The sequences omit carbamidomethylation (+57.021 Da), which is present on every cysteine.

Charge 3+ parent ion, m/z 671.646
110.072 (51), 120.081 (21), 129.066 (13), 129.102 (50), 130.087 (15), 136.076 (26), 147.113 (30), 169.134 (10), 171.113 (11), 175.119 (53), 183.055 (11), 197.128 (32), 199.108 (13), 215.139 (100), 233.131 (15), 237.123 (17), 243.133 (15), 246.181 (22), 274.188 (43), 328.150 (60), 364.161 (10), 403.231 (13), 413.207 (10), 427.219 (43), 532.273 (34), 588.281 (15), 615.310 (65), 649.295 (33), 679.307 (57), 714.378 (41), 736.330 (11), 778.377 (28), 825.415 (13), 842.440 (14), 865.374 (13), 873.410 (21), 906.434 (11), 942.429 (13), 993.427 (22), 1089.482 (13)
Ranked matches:
* ELPEHGLDSEQVM(ox)EEVR (99%)
Modifications: oxidation on M13 | Bonds covered: 8 of 16 | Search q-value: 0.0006 | From protein: sphinganine-1-phosphate aldolase (LOC118268262, A0A9R0D3B4) | Organism: Spodoptera frugiperda | Precursor neutral mass: 2011.916 Da
Peak annotations: 215.139 [a2], 615.310 [y5-CH4SO], 679.307 [y5], 175.119 [y1], 110.072 [imm(H)], 274.188 [y2], 714.378 [y6-CH4SO], 532.273 [y4], 649.295 [int(PEHGLD)], 778.377 [y6], 873.410 [b8-H2O], 588.281 [b5-H2O], 243.133 [b2], 842.440 [y7-CH4SO], 403.231 [y3], 1089.482 [b10-H2O], 906.434 [y7], 171.113 [int(GL)], 364.161 [int(PEH)]

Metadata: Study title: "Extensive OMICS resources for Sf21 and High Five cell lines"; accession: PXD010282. Organisms in this study: Spodoptera frugiperda and Trichoplusia ni. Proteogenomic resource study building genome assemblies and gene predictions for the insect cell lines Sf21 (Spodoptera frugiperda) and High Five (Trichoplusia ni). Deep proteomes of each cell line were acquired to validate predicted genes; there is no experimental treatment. Conditions of this sample: strain: Sf21; material: cells; extract: tryptic peptides, high pH reversed-phase prefractionated; method: MaxQuant Andromeda peak list, HCD FTMS. Proteins were subjected to digestion with trypsin. Peaks come from MaxQuant's processed lists, in which most multiply charged fragments are given as 1+.